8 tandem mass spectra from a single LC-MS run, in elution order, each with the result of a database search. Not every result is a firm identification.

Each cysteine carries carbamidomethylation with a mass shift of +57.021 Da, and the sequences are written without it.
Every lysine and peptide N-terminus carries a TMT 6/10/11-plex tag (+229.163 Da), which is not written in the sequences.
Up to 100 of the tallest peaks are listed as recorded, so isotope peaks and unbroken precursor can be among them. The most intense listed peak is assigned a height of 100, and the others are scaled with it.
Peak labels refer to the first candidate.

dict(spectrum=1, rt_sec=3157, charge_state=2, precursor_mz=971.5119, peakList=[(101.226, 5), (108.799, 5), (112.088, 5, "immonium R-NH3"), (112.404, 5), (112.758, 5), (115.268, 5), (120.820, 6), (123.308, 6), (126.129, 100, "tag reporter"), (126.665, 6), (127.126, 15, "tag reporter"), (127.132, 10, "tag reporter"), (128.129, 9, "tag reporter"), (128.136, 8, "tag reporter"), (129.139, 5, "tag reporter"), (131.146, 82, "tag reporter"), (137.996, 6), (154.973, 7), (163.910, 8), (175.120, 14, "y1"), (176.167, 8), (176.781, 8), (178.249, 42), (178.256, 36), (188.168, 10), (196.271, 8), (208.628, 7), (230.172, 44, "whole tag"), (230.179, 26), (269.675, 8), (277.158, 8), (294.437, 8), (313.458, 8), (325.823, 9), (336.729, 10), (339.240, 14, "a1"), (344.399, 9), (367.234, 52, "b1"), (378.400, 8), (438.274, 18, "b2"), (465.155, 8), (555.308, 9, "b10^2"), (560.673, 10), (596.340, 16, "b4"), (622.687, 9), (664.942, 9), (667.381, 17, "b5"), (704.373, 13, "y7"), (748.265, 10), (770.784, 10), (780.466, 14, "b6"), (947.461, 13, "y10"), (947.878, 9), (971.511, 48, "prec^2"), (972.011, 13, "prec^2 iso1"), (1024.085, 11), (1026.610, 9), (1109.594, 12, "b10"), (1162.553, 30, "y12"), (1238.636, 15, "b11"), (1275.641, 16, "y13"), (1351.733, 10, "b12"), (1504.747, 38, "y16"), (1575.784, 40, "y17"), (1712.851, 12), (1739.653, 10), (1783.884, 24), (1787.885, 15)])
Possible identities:
  HAGTALSQGGELQSSGGR | 99%
Molecular formula: C76[13C]4H133N26[15N]O29

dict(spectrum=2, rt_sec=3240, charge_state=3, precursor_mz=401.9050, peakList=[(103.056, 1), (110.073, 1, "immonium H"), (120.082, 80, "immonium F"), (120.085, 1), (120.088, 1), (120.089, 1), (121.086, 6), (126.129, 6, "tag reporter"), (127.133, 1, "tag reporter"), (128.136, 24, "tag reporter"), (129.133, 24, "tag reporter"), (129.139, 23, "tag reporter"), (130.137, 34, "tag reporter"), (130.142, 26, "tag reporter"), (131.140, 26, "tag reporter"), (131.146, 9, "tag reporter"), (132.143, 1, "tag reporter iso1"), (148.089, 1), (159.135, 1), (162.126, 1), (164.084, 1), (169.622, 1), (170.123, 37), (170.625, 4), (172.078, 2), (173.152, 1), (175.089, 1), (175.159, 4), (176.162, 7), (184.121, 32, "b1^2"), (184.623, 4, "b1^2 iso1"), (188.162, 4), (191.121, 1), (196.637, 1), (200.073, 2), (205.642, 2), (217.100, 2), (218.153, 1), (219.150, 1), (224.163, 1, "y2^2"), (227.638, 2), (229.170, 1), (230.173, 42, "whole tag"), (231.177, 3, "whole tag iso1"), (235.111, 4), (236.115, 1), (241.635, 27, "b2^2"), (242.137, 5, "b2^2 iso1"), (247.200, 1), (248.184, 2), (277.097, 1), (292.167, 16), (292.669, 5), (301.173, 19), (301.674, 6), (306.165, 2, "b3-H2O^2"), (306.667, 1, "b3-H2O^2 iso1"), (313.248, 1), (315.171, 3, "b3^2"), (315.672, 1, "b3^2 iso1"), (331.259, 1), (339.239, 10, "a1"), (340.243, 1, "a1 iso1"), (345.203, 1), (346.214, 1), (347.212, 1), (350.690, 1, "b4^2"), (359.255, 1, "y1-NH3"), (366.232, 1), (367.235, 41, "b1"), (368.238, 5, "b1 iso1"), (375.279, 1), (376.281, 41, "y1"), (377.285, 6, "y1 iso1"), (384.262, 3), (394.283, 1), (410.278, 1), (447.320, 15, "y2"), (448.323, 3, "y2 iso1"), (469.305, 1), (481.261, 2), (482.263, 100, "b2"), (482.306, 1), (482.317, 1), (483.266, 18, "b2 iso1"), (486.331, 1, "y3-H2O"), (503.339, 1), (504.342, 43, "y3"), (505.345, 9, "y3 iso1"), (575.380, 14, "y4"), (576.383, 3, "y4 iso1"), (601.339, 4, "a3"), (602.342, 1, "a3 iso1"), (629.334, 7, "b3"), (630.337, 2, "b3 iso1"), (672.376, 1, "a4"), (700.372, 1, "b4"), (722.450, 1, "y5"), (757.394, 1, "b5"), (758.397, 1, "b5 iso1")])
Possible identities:
  HDFAGAK | 99%
Molecular formula: C49[13C]8H88N12[15N]2O14

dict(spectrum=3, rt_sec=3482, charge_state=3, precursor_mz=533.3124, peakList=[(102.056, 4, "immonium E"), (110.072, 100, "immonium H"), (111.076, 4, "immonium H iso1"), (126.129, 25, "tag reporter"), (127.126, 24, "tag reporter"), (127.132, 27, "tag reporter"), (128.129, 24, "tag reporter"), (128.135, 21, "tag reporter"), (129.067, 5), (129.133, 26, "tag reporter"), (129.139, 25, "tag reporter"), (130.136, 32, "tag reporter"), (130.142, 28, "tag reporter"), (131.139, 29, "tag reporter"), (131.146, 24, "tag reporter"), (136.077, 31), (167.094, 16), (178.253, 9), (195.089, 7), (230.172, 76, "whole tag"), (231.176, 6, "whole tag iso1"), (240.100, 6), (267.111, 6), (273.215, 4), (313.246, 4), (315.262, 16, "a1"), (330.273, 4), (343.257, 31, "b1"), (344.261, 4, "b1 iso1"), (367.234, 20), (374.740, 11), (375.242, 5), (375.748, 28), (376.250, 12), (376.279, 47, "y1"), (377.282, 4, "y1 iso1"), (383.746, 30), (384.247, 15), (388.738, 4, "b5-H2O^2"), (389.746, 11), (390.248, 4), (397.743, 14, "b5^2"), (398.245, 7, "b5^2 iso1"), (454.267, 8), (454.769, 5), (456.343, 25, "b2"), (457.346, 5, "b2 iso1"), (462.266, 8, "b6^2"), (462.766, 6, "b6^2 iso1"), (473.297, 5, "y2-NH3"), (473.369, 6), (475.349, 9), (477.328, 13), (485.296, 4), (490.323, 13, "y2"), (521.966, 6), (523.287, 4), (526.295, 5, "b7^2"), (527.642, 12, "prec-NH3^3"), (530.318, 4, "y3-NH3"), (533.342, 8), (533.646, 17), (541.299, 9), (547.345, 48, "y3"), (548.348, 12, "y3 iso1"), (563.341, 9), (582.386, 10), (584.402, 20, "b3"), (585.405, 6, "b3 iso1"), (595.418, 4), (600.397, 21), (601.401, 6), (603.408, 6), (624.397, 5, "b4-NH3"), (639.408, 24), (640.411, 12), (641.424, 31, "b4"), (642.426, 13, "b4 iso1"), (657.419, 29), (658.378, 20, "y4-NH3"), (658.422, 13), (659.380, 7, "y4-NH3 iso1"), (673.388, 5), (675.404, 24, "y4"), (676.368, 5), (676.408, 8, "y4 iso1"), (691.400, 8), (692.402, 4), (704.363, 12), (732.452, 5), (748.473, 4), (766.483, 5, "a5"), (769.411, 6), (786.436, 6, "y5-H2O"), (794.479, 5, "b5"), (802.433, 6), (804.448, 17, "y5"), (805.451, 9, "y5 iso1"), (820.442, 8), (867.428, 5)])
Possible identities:
  ILQGH(ox)EQGNK | 75%

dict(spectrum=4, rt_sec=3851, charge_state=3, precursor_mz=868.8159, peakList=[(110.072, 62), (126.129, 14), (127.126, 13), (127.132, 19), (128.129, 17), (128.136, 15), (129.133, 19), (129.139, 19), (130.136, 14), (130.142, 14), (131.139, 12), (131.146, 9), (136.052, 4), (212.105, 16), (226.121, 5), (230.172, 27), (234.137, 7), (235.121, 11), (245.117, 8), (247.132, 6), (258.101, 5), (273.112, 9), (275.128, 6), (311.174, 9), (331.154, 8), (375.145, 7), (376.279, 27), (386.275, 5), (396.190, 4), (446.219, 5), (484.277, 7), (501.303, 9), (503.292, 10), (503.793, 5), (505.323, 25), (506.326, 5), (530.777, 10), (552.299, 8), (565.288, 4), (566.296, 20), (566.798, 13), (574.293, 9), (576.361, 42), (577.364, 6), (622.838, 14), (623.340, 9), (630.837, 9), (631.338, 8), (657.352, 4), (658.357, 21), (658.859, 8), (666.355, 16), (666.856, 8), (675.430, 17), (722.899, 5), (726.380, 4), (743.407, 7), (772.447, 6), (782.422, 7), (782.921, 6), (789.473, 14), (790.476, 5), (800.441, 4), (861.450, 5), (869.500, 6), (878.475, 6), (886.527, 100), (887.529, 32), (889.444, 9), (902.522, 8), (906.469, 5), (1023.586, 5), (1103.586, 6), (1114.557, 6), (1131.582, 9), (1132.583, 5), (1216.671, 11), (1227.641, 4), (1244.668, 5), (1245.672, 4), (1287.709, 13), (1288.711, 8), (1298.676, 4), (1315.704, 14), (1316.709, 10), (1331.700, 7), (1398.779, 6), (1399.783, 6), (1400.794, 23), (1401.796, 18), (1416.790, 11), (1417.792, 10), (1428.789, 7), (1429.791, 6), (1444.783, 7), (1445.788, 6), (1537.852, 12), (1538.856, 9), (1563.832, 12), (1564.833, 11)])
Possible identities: not identified

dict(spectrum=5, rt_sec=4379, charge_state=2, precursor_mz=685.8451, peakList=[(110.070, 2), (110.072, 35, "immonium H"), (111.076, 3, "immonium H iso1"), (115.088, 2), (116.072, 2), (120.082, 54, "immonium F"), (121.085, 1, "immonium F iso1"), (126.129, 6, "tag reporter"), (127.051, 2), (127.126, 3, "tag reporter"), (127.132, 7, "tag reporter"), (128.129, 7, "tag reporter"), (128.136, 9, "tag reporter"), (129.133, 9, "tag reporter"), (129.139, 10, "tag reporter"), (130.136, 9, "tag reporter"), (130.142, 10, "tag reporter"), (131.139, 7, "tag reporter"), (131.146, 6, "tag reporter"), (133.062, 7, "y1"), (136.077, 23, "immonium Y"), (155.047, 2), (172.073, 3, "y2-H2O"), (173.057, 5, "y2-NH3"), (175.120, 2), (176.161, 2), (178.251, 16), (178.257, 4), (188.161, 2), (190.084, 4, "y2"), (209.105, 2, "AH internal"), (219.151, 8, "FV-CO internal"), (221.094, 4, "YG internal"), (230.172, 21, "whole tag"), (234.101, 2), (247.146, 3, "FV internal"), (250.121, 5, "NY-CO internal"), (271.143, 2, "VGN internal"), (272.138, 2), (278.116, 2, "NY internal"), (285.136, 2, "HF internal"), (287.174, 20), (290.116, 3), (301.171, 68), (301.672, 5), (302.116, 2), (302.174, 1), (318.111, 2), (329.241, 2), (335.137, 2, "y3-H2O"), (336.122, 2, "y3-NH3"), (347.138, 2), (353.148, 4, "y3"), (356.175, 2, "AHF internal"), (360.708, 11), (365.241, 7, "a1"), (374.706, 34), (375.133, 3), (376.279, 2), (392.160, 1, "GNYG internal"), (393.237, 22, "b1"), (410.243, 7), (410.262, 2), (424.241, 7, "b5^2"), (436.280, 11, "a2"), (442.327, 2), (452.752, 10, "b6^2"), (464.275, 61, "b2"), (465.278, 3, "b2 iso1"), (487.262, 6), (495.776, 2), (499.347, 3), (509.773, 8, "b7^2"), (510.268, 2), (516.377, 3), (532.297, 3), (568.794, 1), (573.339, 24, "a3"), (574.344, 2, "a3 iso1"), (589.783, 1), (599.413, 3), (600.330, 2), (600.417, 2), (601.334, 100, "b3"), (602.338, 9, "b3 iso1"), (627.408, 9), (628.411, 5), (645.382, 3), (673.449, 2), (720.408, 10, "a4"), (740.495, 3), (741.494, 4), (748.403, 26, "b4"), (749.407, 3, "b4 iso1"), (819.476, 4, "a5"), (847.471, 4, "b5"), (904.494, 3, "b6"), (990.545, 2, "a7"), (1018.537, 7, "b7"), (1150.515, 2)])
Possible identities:
  YAHFVGNYGN | 99%
Molecular formula: C61[13C]4H88N15[15N]O17

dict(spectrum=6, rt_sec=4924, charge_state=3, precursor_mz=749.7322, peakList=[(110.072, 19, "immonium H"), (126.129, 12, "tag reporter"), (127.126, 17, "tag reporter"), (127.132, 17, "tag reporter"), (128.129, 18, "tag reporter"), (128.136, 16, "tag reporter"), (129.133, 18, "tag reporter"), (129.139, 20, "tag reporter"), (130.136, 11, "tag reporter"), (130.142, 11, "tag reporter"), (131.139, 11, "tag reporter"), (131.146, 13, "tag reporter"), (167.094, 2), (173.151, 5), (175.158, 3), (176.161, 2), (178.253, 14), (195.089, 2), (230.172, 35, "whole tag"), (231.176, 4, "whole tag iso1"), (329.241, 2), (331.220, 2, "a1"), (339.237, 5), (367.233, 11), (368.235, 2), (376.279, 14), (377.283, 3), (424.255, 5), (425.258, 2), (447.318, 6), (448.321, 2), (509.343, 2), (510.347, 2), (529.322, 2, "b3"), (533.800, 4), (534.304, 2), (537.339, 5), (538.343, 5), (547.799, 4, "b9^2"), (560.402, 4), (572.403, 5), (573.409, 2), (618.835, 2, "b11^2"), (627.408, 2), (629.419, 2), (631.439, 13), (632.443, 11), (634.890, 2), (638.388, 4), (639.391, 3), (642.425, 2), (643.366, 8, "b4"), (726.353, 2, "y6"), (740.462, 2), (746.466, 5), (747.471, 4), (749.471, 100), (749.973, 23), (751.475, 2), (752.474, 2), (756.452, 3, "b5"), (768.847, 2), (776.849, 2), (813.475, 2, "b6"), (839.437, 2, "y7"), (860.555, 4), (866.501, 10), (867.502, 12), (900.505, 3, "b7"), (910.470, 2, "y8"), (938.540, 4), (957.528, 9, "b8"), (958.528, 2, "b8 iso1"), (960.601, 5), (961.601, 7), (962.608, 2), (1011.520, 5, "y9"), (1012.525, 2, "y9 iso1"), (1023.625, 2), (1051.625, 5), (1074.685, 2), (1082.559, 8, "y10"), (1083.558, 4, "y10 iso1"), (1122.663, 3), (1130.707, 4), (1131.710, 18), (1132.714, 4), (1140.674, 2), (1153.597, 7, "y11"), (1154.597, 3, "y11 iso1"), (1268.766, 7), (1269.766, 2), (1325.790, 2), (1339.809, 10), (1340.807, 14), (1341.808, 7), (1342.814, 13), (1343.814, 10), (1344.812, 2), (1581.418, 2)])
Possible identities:
  EIGNIGSGHAATALSTM(diox)LSR | 85%
Molecular formula: C90[13C]4H160N27[15N]O33S

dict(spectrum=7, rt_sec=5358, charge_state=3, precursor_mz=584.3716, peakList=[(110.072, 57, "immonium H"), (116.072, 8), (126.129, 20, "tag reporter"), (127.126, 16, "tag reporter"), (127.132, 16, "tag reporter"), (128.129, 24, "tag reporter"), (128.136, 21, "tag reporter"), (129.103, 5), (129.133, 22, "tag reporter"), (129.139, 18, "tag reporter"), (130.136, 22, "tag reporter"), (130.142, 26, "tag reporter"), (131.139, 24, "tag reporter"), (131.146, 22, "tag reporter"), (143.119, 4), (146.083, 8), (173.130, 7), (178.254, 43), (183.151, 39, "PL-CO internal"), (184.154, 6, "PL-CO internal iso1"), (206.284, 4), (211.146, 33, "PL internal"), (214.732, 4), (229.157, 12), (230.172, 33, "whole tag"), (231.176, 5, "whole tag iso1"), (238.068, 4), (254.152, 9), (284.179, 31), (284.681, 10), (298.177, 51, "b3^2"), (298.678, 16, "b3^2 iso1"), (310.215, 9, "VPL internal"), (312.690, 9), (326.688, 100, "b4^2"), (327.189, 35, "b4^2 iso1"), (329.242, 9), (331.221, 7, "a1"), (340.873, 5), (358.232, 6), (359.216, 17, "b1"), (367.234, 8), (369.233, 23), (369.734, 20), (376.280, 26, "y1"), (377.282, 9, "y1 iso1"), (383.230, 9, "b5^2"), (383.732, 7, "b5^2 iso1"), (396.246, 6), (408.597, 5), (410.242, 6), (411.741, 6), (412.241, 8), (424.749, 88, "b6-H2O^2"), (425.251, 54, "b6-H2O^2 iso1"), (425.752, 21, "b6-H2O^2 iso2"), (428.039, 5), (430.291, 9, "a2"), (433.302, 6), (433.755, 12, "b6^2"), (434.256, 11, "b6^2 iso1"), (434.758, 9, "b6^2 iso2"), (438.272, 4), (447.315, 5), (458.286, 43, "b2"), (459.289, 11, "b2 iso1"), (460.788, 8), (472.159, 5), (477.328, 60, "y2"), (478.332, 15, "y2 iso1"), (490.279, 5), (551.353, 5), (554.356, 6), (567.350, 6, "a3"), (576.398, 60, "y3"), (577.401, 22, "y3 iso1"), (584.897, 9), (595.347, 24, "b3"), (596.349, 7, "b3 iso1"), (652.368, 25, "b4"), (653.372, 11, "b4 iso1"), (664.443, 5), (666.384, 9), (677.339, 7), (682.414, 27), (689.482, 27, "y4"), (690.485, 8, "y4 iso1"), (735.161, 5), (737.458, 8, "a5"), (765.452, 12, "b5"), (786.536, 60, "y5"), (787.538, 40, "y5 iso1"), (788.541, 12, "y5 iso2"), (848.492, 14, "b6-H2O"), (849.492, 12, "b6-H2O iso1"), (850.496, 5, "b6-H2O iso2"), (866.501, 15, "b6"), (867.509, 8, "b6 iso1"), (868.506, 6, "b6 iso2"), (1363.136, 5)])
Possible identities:
  Q(deam)VHGLTVPLVTK | 98%
Molecular formula: C75[13C]8H141N17[15N]2O21

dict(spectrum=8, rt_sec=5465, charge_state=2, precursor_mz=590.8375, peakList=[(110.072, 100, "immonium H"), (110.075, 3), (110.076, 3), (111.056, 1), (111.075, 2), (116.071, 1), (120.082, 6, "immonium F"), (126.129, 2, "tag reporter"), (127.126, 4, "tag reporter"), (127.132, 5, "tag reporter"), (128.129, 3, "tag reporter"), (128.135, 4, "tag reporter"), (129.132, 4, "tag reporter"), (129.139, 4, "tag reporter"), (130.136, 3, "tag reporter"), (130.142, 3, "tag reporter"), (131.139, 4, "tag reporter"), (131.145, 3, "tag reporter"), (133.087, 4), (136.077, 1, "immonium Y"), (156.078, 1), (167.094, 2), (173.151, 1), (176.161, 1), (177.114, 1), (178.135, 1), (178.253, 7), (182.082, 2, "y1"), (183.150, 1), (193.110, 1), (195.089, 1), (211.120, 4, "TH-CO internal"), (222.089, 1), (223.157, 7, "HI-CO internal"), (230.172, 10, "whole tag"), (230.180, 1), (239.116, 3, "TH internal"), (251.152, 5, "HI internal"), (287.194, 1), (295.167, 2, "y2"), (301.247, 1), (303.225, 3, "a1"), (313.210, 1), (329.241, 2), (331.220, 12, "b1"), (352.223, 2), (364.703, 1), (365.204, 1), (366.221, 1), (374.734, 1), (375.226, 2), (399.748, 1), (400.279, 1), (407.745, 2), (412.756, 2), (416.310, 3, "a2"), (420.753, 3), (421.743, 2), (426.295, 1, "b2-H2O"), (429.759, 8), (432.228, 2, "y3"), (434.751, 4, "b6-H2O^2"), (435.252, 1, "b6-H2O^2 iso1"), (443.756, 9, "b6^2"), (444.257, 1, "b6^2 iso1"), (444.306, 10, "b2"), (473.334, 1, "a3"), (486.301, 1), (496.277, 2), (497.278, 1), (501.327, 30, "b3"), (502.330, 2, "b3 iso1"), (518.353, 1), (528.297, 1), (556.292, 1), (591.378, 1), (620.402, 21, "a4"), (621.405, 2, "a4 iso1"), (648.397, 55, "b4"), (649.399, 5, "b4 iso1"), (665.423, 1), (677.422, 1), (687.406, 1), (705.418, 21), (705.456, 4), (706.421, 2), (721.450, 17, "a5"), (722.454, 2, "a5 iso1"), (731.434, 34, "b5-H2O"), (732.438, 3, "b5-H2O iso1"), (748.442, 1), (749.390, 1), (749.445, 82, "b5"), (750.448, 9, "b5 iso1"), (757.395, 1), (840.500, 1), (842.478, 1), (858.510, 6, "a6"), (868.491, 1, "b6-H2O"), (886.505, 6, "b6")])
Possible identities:
  TLGFTHIY | 99%
Molecular formula: C54[13C]4H86N11[15N]O14

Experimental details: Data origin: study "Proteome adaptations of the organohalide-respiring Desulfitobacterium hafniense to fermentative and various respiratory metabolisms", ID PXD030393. The material is from Desulfitobacterium hafniense DCB-2. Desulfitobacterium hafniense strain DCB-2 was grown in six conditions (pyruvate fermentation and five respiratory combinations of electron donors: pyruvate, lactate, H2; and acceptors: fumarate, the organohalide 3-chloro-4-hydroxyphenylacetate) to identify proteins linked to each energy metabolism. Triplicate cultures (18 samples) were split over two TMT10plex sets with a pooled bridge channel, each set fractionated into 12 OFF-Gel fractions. The proteins underwent trypsin digestion. Note that the data were acquired on Orbitrap Fusion Lumos with HCD fragmentation.